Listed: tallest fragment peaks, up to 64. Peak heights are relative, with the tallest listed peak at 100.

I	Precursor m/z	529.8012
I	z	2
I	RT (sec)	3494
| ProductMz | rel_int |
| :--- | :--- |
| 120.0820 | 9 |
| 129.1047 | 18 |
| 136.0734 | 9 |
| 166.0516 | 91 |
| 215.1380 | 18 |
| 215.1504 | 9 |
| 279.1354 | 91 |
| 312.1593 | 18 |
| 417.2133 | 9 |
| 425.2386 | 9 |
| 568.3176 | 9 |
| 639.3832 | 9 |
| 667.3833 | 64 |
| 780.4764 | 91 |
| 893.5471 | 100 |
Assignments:
y1	166.0516
y2-CH4SO	215.1380
y2	279.1354
int PDV	312.1593
int PDVI	425.2386
b6	568.3176
a7	639.3832
b7	667.3833
b8	780.4764
b9	893.5471
Assignment: AGVKPDVILM(+15.99)
Match probability: 80%
Neutral mass: 1057.588 Da

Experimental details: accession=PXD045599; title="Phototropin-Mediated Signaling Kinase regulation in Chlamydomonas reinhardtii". Species: Chlamydomonas reinhardtii. The proteins had been digested by trypsin. Tandem mass spectra were obtained on TripleTOF 5600.